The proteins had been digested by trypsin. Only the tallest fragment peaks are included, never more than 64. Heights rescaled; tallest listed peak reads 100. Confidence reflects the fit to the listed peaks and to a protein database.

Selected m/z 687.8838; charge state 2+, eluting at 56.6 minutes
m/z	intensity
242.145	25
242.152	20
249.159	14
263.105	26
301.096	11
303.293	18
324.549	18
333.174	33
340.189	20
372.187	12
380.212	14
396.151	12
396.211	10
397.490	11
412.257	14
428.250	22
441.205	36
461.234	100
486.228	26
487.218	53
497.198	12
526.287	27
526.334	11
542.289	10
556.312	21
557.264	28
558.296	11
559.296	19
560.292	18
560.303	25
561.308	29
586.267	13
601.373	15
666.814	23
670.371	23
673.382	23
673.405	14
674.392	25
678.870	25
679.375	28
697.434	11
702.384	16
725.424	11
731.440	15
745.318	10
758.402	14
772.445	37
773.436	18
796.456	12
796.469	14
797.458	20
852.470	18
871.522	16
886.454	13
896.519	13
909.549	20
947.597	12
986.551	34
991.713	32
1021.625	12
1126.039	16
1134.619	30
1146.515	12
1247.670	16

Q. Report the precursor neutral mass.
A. 1373.753 Da = 2 × (m/z − 1.00728).

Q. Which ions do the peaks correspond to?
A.
333.174 y3
461.234 y4
560.303 y5
673.382 y6
772.445 y7
871.522 y8
986.551 y9
242.152 b2
702.384 b6
542.289 y5-H2O
372.187 b3-NH3
486.228 b4-H2O
487.218 b4-NH3
797.458 b7-H2O
896.519 b8-H2O
678.870 precursor-H2O++
679.375 precursor-NH3++
412.257 internal-IVQA

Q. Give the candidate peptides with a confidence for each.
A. QLFDVVIVQADK
Match probability: 99%

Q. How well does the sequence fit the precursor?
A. The expected m/z is 687.8850, making the error -1.8 ppm.

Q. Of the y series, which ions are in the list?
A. y3, y4, y5, y6, y7, y8 and y9.

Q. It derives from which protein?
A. 5'-nucleotidase domain-containing protein 2 (NT5DC2, Q9H857), residues 289 to 300.